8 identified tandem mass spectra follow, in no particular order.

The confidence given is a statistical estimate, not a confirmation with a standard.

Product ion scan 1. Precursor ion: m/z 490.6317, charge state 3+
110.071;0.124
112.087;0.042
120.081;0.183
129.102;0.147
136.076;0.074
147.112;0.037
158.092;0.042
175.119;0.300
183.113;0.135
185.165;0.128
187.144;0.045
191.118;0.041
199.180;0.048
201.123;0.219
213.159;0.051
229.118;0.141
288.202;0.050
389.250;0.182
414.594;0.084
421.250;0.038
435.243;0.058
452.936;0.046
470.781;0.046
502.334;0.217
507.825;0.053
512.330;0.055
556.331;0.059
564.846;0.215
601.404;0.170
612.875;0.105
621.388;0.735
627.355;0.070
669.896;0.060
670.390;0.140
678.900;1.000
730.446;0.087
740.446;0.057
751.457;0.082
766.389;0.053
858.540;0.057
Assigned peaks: imm(R-NH3) at 112.087, y1-NH3 at 158.092, y1 at 175.119, internal VL-CO at 185.165, a2 at 201.123, internal VL at 213.159, b2 at 229.118, y2 at 288.202, y3 at 389.250, y10(3+) at 414.594, b7(2+) at 435.243, y11(3+) at 452.936, y4 at 502.334, y8(2+) at 507.825, internal LNRK at 512.330, y9-NH3(2+) at 556.331, y9(2+) at 564.846, y5 at 601.404, y10-NH3(2+) at 612.875, y10(2+) at 621.388, y11-H2O(2+) at 669.896, y11-NH3(2+) at 670.390, y11(2+) at 678.900, y6 at 730.446, b6 at 740.446, y7 at 858.540
Candidates: {"LDLNRKEVLTLR": 0.99}
Formula: C64H116N20O19 | Protein: Helicase MOV-10 (MOV10, Q9HCE1) | Position in protein: 143-154 | Taxon: Homo sapiens

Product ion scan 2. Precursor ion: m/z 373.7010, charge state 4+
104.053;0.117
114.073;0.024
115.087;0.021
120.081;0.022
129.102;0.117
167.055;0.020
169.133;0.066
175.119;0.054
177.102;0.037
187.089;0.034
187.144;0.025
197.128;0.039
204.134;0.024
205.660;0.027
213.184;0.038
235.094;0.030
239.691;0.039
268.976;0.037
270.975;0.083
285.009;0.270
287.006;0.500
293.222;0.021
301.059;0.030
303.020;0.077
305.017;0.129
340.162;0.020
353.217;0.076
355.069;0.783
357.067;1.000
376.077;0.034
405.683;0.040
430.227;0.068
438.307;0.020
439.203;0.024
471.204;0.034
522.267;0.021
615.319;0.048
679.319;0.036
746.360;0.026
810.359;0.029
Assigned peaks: imm(M) at 104.053, y1 at 175.119, y5(2+) at 340.162, y6(2+) at 405.683, b4 at 438.307, y7-CH4SO(2+) at 439.203, y7(2+) at 471.204, y5-CH4SO at 615.319, y5 at 679.319, y6-CH4SO at 746.360, y6 at 810.359
Candidates: {"IKPVLMMNKM[+15.9949]DR": 0.90}
Formula: C63H114N18O17S3 | Protein: Elongation factor 2 (EEF2, P13639) | Position in protein: 151-162 | Taxon: Homo sapiens

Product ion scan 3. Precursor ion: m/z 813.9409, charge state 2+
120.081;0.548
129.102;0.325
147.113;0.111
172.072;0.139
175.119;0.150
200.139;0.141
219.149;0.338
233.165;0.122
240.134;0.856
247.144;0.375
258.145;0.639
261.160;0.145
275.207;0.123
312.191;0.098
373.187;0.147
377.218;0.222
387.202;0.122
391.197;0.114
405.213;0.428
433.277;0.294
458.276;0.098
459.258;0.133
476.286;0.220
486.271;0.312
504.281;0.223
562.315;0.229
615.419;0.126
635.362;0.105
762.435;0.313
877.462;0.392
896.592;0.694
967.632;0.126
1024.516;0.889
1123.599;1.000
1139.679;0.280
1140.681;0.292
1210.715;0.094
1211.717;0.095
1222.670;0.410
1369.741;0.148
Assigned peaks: imm(F) at 120.081, y1-H2O at 129.102, y1 at 147.113, internal AK at 200.139, internal FV-CO at 219.149, internal IF-CO at 233.165, b3-H2O at 240.134, internal FV at 247.144, b3 at 258.145, internal IF at 261.160, y2 at 275.207, a4 at 377.218, b4-H2O at 387.202, b4 at 405.213, y4 at 433.277, a5 at 476.286, b5-H2O at 486.271, b5 at 504.281, y5 at 562.315, y7 at 762.435, y8 at 877.462, y10 at 1123.599, y11 at 1222.670, y12 at 1369.741
Candidates: {"GSIFVVFDSIESAKK": 0.99}
Formula: C75H119N17O23 | Protein: Lupus La protein (SSB, P05455) | Position in protein: 152-166 | Taxon: Homo sapiens

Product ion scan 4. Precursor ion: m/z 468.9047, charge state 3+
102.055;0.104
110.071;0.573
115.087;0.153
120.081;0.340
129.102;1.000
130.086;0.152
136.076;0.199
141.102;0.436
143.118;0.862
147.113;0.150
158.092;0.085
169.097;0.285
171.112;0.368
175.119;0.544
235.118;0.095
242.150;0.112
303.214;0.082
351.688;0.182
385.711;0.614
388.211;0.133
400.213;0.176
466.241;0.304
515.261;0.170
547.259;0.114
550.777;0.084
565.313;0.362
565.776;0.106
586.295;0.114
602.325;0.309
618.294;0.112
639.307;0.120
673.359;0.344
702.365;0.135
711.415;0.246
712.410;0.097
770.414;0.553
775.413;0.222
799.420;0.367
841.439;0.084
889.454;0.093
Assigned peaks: imm(E) at 102.055, imm(H) at 110.071, imm(F) at 120.081, imm(Y) at 136.076, y1-NH3 at 158.092, y1 at 175.119, y5(2+) at 351.688, y6(2+) at 400.213, y3 at 466.241, y4 at 565.313, y5 at 702.365, y6 at 799.420
Candidates: {"KFSENPHVYQR": 0.99}
Formula: C63H93N19O18 | Protein: RNA/RNP complex-1-interacting phosphatase (DUSP11, O75319) | Position in protein: 266-276 | Taxon: Homo sapiens

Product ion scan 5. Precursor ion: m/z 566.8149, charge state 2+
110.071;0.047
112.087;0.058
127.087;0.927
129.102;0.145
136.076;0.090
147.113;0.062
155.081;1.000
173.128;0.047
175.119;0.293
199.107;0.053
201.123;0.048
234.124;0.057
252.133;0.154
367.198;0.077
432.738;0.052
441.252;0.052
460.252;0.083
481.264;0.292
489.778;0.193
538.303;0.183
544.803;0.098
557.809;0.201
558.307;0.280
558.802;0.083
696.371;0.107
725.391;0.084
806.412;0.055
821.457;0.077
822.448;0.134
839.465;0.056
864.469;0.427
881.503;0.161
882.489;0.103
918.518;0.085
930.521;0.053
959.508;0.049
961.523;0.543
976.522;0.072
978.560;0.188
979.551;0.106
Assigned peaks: imm(R-NH3) at 112.087, a2 at 127.087, b2 at 155.081, y1 at 175.119, internal PT at 199.107, b3-H2O at 234.124, b3 at 252.133, y8-NH3(2+) at 432.738, y8(2+) at 441.252, y4 at 460.252, y9-NH3(2+) at 481.264, y9(2+) at 489.778, y10(2+) at 538.303, parent-H2O(2+) at 557.809, parent-NH3(2+) at 558.307, y6-NH3 at 696.371, y8-NH3 at 864.469, y8 at 881.503, y9-NH3 at 961.523
Candidates: {"GPPPAPRPTSR": 0.99}
Formula: C49H81N17O14 | Protein: RNA-binding protein FXR2 (FXR2, P51116) | Position in protein: 491-501 | Taxon: Homo sapiens

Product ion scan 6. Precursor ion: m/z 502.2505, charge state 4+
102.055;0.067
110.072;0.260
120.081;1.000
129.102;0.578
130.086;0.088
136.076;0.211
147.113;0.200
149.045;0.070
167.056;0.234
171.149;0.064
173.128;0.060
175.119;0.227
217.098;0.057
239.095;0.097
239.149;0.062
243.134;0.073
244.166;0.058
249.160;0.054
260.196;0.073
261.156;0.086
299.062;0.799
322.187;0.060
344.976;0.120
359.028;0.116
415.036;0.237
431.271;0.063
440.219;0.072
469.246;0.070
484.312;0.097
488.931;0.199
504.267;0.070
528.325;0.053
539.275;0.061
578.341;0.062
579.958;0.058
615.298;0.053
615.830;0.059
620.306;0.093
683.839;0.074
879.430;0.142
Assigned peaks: imm(E) at 102.055, imm(H) at 110.072, imm(F) at 120.081, y1 at 175.119, y3 at 431.271, y7(2+) at 440.219, y8(2+) at 504.267, y13(3+) at 539.275, y4 at 578.341, y15(3+) at 620.306, y7 at 879.430
Candidates: {"FNEHIKDDKGEDFQKR": 0.90}
Formula: C87H132N26O29 | Protein: R3H domain-containing protein 1 (R3HDM1, Q15032) | Position in protein: 238-253 | Taxon: Homo sapiens

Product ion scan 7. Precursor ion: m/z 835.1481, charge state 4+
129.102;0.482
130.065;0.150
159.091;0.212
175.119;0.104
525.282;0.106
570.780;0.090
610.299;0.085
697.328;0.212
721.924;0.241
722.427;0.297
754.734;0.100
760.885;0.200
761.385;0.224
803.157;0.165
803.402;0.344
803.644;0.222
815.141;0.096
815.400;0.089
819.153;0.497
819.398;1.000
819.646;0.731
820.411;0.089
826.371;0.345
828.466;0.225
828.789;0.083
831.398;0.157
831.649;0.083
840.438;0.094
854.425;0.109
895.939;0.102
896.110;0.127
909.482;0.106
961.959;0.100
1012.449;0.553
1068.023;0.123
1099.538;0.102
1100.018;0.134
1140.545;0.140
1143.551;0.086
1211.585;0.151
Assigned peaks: imm(W) at 159.091, y1 at 175.119, b5-CH4SO at 525.282, y9(2+) at 570.780, y5 at 610.299, y6 at 697.328, b14(2+) at 760.885, b14(2+) 13C at 761.385, parent-CH4SO(4+) at 819.153, parent-CH4SO(4+) 13C at 819.398, parent-CH4SO(4+) 13C2 at 819.646, y7 at 826.371, y8 at 1012.449, y9 at 1140.545, y10 at 1211.585
Candidates: {"RLGM[+15.9949]DGYRGISLANWM[+15.9949]C[+57.0215]LAKWESGYNTR": 0.90}
Formula: C144H221N43O43S3 | Protein: Lysozyme C (LYZ, P61626) | Position in protein: 32-59 | Taxon: Homo sapiens

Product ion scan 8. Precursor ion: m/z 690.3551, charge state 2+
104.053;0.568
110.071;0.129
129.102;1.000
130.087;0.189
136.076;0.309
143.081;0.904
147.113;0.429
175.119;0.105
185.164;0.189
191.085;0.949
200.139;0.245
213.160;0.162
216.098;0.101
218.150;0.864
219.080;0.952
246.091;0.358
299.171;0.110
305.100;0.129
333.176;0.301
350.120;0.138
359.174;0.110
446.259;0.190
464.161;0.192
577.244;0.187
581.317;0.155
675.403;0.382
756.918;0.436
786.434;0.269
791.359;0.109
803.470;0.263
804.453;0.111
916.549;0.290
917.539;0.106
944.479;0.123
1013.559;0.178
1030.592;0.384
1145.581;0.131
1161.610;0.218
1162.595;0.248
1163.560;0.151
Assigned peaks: imm(M) at 104.053, y1-H2O at 129.102, y1-NH3 at 130.087, y1 at 147.113, a2 at 191.085, y2-H2O at 200.139, y2 at 218.150, b2 at 219.080, internal MN at 246.091, y3 at 333.176, b3 at 350.120, internal MNL at 359.174, y4 at 446.259, b4 at 464.161, b5 at 577.244, y10(2+) at 581.317, y6 at 675.403, y7-NH3 at 786.434, y7 at 803.470, y8 at 916.549, y9-NH3 at 1013.559, y9 at 1030.592, y10 at 1161.610
Candidates: {"SMMNLQTKIDAK": 0.99}
Formula: C57H102N16O19S2 | Protein: DNA topoisomerase 1 (TOP1, P11387) | Position in protein: 643-654 | Taxon: Homo sapiens

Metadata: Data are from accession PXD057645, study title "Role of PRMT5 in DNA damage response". Organism of origin: Homo sapiens. Cleaved with trypsin. Tandem mass spectra were obtained on Orbitrap Exploris 240 by means of HCD fragmentation.